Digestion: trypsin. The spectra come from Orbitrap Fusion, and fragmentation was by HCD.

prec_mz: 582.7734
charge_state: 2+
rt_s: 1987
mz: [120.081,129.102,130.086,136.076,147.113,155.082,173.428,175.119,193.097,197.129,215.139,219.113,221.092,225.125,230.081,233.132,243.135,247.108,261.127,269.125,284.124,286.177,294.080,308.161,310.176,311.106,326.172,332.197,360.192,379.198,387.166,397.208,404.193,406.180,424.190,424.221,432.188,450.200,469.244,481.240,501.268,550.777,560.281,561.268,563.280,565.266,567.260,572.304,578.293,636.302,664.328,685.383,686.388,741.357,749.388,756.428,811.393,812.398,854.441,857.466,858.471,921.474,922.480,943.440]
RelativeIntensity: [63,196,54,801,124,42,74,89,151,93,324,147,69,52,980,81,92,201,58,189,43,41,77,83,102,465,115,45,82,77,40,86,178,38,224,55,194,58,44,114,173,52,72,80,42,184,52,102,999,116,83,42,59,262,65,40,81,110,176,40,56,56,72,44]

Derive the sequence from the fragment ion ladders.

The precursor has m/z 582.7734 and charge 2+, which gives a neutral mass of 1163.532 Da.

Reading from the C-terminal end, the y series starts at water plus a proton (19.018):
y1 147.113: +128.095 = K
y2 310.176: +163.063 = Y
y3 424.221: +114.045 = N
y4 481.240: +57.019 = G
y5 578.293: +97.053 = P
y6 741.357: +163.064 = Y
y7 854.441: +113.084 = L/I
Going from the last y ion to the whole peptide (MH+): 310.10 = possibly M(+15.99) + Y (order not shown)

In the b series, reading runs from the N-terminus and begins at a proton (1.007):
b2 311.106: +310.099 = possibly M(+15.99) + Y (order not shown)
b3 424.190: +113.084 = L/I

Partial sequence: {310.099}LYPGNYK. Mass does not tell L from I, so L stands for either.

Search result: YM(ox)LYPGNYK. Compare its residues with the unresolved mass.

YM(ox) weighs 310.099, for the gap of 310.099.
Peptide mass: 1163.532 Da (calculated).

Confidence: secure, 99%
What each peak is: 129.10 y1-H2O | 130.09 y1-NH3 | 136.08 immonium Y | 147.11 y1 | 247.11 b2-CH4SO | 269.13 int. PGN | 310.18 y2 | 311.11 b2 | 360.19 b3-CH4SO | 406.18 b3-H2O | 424.19 b3 | 424.22 y3 | 432.19 int. YPGN | 481.24 y4 | 550.78 p-CH4SO²⁺ | 561.27 y5-NH3 | 578.29 y5 | 741.36 y6 | 854.44 y7